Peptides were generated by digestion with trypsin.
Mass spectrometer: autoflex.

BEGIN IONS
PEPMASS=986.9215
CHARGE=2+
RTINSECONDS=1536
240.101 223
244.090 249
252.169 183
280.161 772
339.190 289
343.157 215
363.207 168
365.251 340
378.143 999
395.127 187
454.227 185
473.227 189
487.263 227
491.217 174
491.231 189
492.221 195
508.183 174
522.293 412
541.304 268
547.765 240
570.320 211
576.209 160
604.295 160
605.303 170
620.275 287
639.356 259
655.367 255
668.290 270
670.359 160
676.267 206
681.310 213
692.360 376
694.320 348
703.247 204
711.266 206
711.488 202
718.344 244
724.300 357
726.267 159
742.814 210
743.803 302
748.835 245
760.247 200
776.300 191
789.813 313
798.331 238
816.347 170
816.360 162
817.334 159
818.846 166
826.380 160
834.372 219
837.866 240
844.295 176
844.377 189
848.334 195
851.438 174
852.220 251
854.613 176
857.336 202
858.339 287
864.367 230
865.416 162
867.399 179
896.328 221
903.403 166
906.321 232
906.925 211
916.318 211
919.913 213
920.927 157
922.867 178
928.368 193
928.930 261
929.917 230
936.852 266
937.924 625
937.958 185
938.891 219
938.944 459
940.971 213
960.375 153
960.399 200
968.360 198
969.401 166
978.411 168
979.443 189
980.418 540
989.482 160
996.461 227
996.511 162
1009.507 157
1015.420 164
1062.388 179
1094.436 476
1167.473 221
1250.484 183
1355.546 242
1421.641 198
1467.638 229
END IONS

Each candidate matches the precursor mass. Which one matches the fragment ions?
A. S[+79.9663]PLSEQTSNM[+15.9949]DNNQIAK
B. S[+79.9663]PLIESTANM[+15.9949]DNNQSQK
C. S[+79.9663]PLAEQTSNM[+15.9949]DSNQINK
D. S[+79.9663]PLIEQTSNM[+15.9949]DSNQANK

Which one? B, S[+79.9663]PLIESTANM[+15.9949]DNNQSQK.

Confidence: 99%
Peak identities: b3 = 378.143, b3-H3PO4 = 280.161, p-H3PO4++ = 937.924, y8 = 980.418, y9 = 1094.436, b5-H3PO4 = 522.293, b5 = 620.275, y12-H2O++ = 668.290, y6 = 718.344, y4-NH3 = 473.227, b4 = 491.231, y7-NH3 = 816.347, p-NH3++ = 978.411, y16++ = 903.403, y5 = 604.295